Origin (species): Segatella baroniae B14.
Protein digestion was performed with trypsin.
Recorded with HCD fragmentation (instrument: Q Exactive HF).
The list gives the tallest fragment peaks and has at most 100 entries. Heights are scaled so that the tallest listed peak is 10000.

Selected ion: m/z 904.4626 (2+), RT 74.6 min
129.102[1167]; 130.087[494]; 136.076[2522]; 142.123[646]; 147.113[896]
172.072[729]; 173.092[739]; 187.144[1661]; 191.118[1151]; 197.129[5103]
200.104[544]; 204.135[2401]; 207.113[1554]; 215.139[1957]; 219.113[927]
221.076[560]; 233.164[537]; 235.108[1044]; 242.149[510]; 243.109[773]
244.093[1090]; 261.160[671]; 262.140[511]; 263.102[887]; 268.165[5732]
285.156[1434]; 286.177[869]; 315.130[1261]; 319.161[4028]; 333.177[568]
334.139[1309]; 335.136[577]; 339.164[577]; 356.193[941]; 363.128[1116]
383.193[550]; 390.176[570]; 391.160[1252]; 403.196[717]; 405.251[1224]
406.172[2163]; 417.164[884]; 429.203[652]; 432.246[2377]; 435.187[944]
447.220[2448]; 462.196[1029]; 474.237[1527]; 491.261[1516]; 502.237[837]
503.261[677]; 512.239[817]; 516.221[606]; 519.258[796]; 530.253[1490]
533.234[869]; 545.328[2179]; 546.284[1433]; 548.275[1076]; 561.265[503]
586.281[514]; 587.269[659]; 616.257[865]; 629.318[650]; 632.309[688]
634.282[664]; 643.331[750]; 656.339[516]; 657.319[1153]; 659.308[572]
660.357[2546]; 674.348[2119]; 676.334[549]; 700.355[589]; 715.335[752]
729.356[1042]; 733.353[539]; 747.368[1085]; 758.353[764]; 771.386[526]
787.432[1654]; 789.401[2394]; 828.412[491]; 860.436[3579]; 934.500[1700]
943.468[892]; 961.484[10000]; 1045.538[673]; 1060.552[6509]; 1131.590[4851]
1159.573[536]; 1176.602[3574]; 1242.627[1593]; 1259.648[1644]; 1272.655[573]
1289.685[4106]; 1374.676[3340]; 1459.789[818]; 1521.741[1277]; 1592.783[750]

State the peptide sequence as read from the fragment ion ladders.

Precursor m/z = 904.4626, charge = 2+, neutral mass = 1806.911 Da.

y series, reading in from the C-terminus, initial value water plus a proton (19.018):
y1 147.113: +128.095 = K
y2 262.140: +115.027 = D
y3 333.177: +71.037 = A
y4 447.220: +114.043 = N
y5 546.284: +99.064 = V
y6 674.348: +128.064 = Q
y7 787.432: +113.084 = L/I
y8 934.500: +147.068 = F
y10 1176.602: +242.102 = a gap consistent with N + Q
y11 1289.685: +113.083 = L/I
y13 1459.789: +170.104 = a gap consistent with A + V, or G + L/I
From the last y ion to the intact peptide (MH+): 348.13 = a gap, left open

b ions in order from the N-terminus, measured from a proton (1.007):
b2 235.108: +234.101 = a gap consistent with A + Y, or F + S, or H + P
b4 406.172: +171.064 = a gap consistent with G + N
b5 519.258: +113.086 = L/I

Joining the ladders at b 235.108 and y 1459.789: 114.03 = N
Joining the ladders at b 406.172 and y 1459.789: 57.04 = G

The steps fix (234.101 Da)NGLL(242.102 Da)FLQVNADK, where a mass stands for residues that they leave open. Mass does not tell L from I, so L stands for either.

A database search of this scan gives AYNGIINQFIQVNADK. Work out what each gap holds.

The gap of 234.101 is AY, calculated 234.100.
The gap of 242.102 is NQ, calculated 242.102.
The whole peptide comes to 1806.926 Da, against 1806.911 measured.

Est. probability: 0.90
Fragment ions:
- 147.113: y1
- 262.140: y2
- 333.177: y3
- 447.220: y4
- 546.284: y5
- 674.348: y6
- 787.432: y7
- 934.500: y8
- 1176.602: y10
- 1289.685: y11
- 1459.789: y13
- 235.108: b2
- 406.172: b4
- 519.258: b5
- 129.102: y1-H2O
- 130.087: y1-NH3
- 656.339: y6-H2O
- 657.319: y6-NH3
- 1045.538: y9-NH3
- 1159.573: y10-NH3
- 1272.655: y11-NH3
- 860.436: y15-NH3++
- 729.356: b7-NH3
- 207.113: a2
- 491.261: a5
- 285.156: internal-NGI
- 335.136: internal-YNG
- 356.193: internal-INQ
- 390.176: internal-NQF
- 503.261: internal-INQF
- 136.076: imm(Y)
Probable co-eluting peptide: LTAFDQAVTAEDLIDGK/2 at m/z 903.96, with y2 204.135, b2 215.139, b3 286.177, y3 319.161, y4 432.246, y5 545.328, b5 548.275, y6 660.357, b6 676.334, b7 747.368, y7 789.401, y9 961.484, y10 1060.552, y11 1131.590, y12 1259.648, y13 1374.676, y14 1521.741, y15 1592.783